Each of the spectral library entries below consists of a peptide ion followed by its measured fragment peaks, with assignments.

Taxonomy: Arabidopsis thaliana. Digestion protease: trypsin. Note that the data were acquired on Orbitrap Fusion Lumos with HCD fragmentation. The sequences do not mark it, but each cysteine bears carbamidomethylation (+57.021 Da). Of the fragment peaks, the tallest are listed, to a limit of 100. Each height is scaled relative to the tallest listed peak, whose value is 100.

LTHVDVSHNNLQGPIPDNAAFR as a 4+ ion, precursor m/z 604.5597
BEGIN PEAKS
171.149;45
173.128;4
175.119;8 <y1>
178.053;4
178.234;7
178.249;10
178.256;6
183.149;13
186.087;8
187.143;6 <a2>
199.144;19
199.180;16
207.112;14
210.025;8
211.144;5
212.103;4
213.086;7
215.113;8
219.149;9
227.175;9
240.171;4
243.108;10
260.483;4
286.151;9
291.166;7
314.144;7
339.203;6
346.442;4
385.181;5
385.255;16
393.224;7 <y3>
394.499;4
395.695;61 <y7 2+>
402.818;4
430.239;4
438.202;4
464.264;5 <y4>
499.927;5
531.288;4
559.273;27 <b10 2+>
574.276;5
578.304;18 <y5>
585.319;7
587.326;6
595.802;7
598.308;6
598.972;6
601.818;8
615.817;14 <b11 2+>
621.328;4
634.486;4
640.839;7 <y12-H2O 2+>
649.348;12
657.369;6
670.805;5
671.306;7
671.815;30
679.846;11 <b12 2+>
693.332;14 <y6>
699.846;16 <b13-NH3 2+>
704.867;7
708.356;69 <b13 2+>
713.871;17
714.372;23
718.423;6
727.846;5
728.360;5
731.877;4
749.388;52
749.890;54
756.884;6 <b14 2+>
757.383;8 <b14 2+ iso1>
763.874;8
775.893;10
784.906;6
785.412;12
787.395;5
790.385;100 <y7>
798.461;5
799.426;7
799.926;10
806.381;13
806.884;27
807.390;41
813.423;14 <b15 2+>
841.929;15
868.396;6
870.439;9
886.489;11
887.464;6
889.447;5 <b8>
924.435;7
960.411;7
965.438;6
974.494;16
983.425;37
991.502;4
1238.622;5
1340.596;5
1342.616;6
END PEAKS
Confidence in the match: near certain

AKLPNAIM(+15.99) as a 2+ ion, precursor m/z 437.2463
BEGIN PEAKS
102.055;4 <y1-CH4SO>
110.071;6
120.081;7
129.102;63
136.075;37
143.118;17
147.113;4
149.027;4
155.118;4
157.133;3
158.092;4
165.054;4
166.053;100 <y1>
171.113;4
173.128;5
175.119;22
178.237;10
182.056;5
182.081;14
183.112;4 <b2-NH3>
185.128;4
186.087;4
188.139;4
197.164;3
200.139;30 <b2>
201.123;3
210.024;3
212.102;10
213.098;5
215.139;5 <y2-CH4SO>
235.107;3
241.154;4
249.160;28
254.150;5 <b5-NH3 2+>
261.098;8
269.113;8
270.181;11
271.176;5
277.155;14
279.137;18 <y2>
283.140;26 <internal-PNA>
289.672;6 <b6-NH3 2+>
295.213;15 <b3-H2O>
296.197;3 <b3-NH3>
298.181;4 <b6 2+>
299.171;10 <internal-NAI>
306.215;6
313.223;20 <b3>
322.187;47
331.197;6
346.183;3
346.714;6
350.146;7
351.203;4
368.229;7
379.196;5
396.224;28 <internal-LPNA>
410.177;3
411.247;9
428.186;5
461.210;5
464.218;3 <y4>
465.258;4
481.314;3
482.269;3
485.211;15
493.251;5
497.271;7 <y5-CH4SO>
509.308;9
523.262;3
524.326;12
535.290;3
552.314;7
561.270;21 <y5>
574.296;11
575.312;6
577.342;3 <b6-H2O>
578.335;14 <b6-NH3>
580.285;6
595.359;33 <b6>
598.295;22
606.337;8
610.357;6 <y6-CH4SO>
613.368;3
631.315;6
637.403;4
660.353;3
665.396;8
672.441;9
674.355;11 <y6>
680.446;5 <a7>
690.428;5 <b7-H2O>
691.422;6
692.419;8
693.368;5
702.354;4
708.442;15 <b7>
711.382;4
743.479;8
761.422;3
END PEAKS
Confidence in the match: near certain

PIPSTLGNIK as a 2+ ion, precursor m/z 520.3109
BEGIN PEAKS
129.102;2 <y1-H2O>
147.113;2 <y1>
149.045;2
157.097;2 <internal-PS-CO>
167.055;4
178.249;1
183.149;77 <a2>
185.092;3 <internal-PS>
211.144;30 <b2>
223.063;1
233.165;1
239.094;1
252.134;1
268.129;2 <internal-PST-H2O>
281.051;1
286.140;1 <internal-PST>
299.061;13
301.059;6
314.195;1 <y6-H2O 2+>
344.976;1
346.974;1
359.028;1
360.029;2
361.026;1
374.239;1 <y3>
390.176;2
391.161;3
397.232;3
406.237;2 <y8-H2O 2+>
408.188;2
415.037;2
415.242;46 <y8 2+>
416.037;4
417.034;4
431.261;5 <y4>
471.784;2 <y9 2+>
544.345;3 <y5>
553.263;1
570.288;2 <internal-PSTLGN>
645.393;7 <y6>
655.377;2
683.372;4
732.424;9 <y7>
811.466;3 <y8-H2O>
812.457;2 <y8-NH3>
829.477;100 <y8>
942.560;1 <y9>
END PEAKS
Confidence in the match: near certain

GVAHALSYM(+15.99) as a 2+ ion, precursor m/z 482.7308
BEGIN PEAKS
101.071;2
102.055;3 <y1-CH4SO>
110.071;9 <H immonium>
120.081;5
129.102;23 <a2>
130.086;3
136.075;21 <Y immonium>
143.118;5
149.026;8
157.097;10 <b2>
166.053;100 <y1>
171.112;2
175.119;8
178.053;4
181.108;2
183.148;3
209.103;10
211.143;4
213.123;4
223.107;3
231.112;3
233.165;3
244.165;3
246.123;6
247.107;5
249.123;4
262.151;4
264.134;7
265.118;8 <y2-CH4SO>
269.944;2
274.118;4
280.140;6 <internal-AHA>
287.954;7
292.129;3
315.201;2
315.640;4
322.187;4 <internal-HAL>
329.116;23 <y2>
337.168;7
337.198;6 <a4>
346.176;4
352.150;2 <y3-CH4SO>
365.192;10 <b4>
372.686;5
374.170;8
375.235;11
379.208;2 <internal-VAHA>
386.211;3
393.224;4 <internal-AHAL>
406.862;8
407.197;6
408.235;5 <a5>
416.148;4 <y3>
427.203;3
427.239;3
430.541;4
430.876;6
436.229;18 <b5>
441.725;6
447.255;6
449.202;2
450.244;3
450.278;6
450.611;3
450.732;29 <prec-CH4SO 2+>
465.239;4
474.250;43
480.255;3
498.340;3
504.277;13
505.744;2
521.318;8 <a6>
536.271;5 <y5-CH4SO>
541.261;7
549.313;22 <b6>
558.287;2
569.844;4
575.313;35
608.348;4 <a7>
609.791;4
618.335;15 <b7-H2O>
622.297;4
625.304;2
626.387;3
636.345;24 <b7>
645.310;5
668.314;7
673.329;3 <y6-CH4SO>
674.382;25
675.403;3
686.324;3
704.298;3
744.366;4 <y7-CH4SO>
753.402;5
754.394;5
771.413;6 <a8>
781.397;23 <b8-H2O>
799.407;19 <b8>
808.363;5 <y7>
837.445;3
END PEAKS
Confidence in the match: near certain